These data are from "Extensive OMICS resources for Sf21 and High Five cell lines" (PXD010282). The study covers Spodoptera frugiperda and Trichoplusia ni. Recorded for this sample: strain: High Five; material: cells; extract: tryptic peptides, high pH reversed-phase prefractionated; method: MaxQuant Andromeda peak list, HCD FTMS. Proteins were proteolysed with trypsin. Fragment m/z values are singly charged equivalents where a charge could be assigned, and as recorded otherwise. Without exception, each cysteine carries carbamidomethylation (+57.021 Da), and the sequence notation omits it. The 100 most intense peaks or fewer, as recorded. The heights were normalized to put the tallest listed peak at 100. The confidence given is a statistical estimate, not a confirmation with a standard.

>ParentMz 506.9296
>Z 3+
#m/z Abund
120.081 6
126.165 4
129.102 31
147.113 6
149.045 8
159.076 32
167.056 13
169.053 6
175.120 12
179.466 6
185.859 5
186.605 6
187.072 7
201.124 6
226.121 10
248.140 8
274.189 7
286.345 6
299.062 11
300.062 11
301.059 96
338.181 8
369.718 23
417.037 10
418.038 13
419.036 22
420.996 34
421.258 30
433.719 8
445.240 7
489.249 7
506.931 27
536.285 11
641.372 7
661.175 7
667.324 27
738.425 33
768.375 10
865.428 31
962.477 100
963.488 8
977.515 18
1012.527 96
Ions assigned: [(175.12, "y1"), (274.19, "y2"), (421.26, "y3"), (536.29, "y4"), (667.32, "y5"), (768.38, "y6"), (865.43, "y7"), (962.48, "y8"), (187.07, "b2"), (159.08, "a2"), (506.93, "p^3"), (120.08, "immonium F"), (963.49, "y8 13C")]
Top candidate: DANKKPPTMDFVR (99%)
Modifications: none
Molecular formula: C66H107N19O20S
Share of listed intensity explained: 37%
Bond coverage: 9 of 12
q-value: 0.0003
Order not fixed by the main ion series: D1-A2, N3-K5